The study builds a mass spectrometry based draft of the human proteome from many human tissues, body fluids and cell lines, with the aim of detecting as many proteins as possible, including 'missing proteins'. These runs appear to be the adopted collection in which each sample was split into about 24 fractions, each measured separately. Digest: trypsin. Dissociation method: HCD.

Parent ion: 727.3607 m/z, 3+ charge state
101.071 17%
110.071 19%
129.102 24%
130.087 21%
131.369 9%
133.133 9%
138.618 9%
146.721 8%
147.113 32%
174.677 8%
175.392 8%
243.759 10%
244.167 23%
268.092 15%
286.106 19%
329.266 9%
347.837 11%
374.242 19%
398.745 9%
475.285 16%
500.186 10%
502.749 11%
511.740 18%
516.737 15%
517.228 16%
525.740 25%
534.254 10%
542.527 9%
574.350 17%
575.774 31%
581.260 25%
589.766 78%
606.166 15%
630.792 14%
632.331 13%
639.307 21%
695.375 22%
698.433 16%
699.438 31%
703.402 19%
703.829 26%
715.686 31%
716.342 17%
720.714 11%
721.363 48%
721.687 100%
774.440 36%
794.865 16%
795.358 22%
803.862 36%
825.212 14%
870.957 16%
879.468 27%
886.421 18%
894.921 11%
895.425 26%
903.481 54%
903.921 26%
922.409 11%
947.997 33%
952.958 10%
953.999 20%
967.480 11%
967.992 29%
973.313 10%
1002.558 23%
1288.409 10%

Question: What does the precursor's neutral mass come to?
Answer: By the relation M = (m/z − 1.00728) × 3, M is 2179.060 Da.

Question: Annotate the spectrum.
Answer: 147.113 = y1 +K, 374.242 = y3 +NI, 475.285 = y4 +T, 574.350 = y5 +V, 703.402 = y6 +E, 774.440 = y7 +A, 903.481 = y8 +E, 1002.558 = y9 +V, 879.468 = y15^2+, 947.997 = y16^2+ +H, 632.331 = y16^3+, 286.106 = b2 +(ac)-EN, 922.409 = b7, 525.740 = b8^2+ +Q, 589.766 = b9^2+ +Q, 639.307 = b10^2+ +V, 703.829 = b11^2+ +E, 803.862 = b13^2+ +AE, 903.921 = b15^2+ +VT, 129.102 = y1-18, 130.087 = y1-17, 870.957 = y15-17^2+, 268.092 = b2-18, 516.737 = b8-18^2+, 517.228 = b8-17^2+, 581.260 = b9-17^2+, 630.792 = b10-17^2+, 794.865 = b13-18^2+, 795.358 = b13-17^2+, 894.921 = b15-18^2+, 895.425 = b15-17^2+, 721.363 = p-18^3+, 721.687 = p-17^3+, 101.071 = Imm-Q, 110.071 = Imm-H

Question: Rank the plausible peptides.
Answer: (ac)-ENHNRTQQQVEAEVTNIK
Posterior probability: 99%
Alternatives: none close